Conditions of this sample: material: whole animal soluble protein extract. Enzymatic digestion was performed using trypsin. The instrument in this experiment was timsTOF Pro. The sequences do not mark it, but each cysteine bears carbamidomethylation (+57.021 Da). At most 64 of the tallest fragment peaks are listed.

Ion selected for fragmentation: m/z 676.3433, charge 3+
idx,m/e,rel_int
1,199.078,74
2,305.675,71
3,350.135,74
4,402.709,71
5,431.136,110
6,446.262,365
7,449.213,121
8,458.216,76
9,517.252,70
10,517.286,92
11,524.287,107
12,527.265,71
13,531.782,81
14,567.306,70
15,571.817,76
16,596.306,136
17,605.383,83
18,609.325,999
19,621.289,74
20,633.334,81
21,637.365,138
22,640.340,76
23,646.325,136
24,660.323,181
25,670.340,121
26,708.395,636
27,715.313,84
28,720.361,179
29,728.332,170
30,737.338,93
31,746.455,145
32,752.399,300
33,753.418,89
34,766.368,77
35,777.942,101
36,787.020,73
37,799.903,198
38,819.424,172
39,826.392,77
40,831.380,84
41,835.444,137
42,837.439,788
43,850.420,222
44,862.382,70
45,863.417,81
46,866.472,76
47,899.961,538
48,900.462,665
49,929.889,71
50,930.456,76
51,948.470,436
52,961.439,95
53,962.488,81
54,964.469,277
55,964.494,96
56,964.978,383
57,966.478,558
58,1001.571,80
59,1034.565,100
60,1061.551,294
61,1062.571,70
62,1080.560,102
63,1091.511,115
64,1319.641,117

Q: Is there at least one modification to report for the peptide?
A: No, none to report.

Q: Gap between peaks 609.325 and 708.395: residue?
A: That is a gap of 99.070, so it matches valine (V) (residue mass 99.068).

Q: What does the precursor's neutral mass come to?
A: Computed: 2026.008 Da. Method: (m/z − 1.00728) × 3.

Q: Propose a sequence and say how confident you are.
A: VEVTKFDELEEVYGELK [high]

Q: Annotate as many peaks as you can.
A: 350.135: internal YGE | 446.262: y4+ | 609.325: y5+ | 660.323: b11++ | 670.340: p-H2O+++ | 708.395: y6+ | 799.903: y13++ | 819.424: b7+ | 837.439: y7+ | 850.420: y14++ | 899.961: y15++ | 900.462: y15++ isotope | 930.456: b8-H2O+ | 948.470: b8+ | 966.478: y8+ | 1061.551: b9+ | 1319.641: b11+

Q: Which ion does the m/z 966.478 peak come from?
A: The annotation at m/z 966.478 is y8+, which stands for the last 8 residues (EEVYGELK), charge 1+.

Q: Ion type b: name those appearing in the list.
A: b7, b8, b9 and b11.

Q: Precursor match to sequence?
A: The mass error is -3.2 ppm, as the calculated m/z is 676.3455.